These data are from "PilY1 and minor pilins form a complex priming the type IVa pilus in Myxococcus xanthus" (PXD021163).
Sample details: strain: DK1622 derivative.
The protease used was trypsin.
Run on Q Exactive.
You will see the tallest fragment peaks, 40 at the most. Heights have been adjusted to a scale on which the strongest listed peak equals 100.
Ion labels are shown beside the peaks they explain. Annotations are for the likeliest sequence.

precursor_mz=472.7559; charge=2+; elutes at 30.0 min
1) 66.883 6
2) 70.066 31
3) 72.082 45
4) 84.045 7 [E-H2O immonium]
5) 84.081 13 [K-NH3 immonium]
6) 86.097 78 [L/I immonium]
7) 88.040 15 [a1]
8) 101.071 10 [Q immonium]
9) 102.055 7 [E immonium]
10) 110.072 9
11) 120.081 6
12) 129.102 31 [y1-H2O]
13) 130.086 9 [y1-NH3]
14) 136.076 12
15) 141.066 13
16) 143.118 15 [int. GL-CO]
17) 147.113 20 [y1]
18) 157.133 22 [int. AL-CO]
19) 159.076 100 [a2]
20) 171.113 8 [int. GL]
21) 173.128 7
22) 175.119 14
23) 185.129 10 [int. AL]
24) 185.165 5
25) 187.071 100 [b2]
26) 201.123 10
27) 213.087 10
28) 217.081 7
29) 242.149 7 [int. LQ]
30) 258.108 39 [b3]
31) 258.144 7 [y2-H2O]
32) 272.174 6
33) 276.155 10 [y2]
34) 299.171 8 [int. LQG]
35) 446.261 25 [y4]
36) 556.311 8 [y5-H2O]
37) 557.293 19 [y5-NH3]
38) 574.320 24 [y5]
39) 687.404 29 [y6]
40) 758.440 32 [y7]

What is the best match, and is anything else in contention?
DAALQGLEK (99%)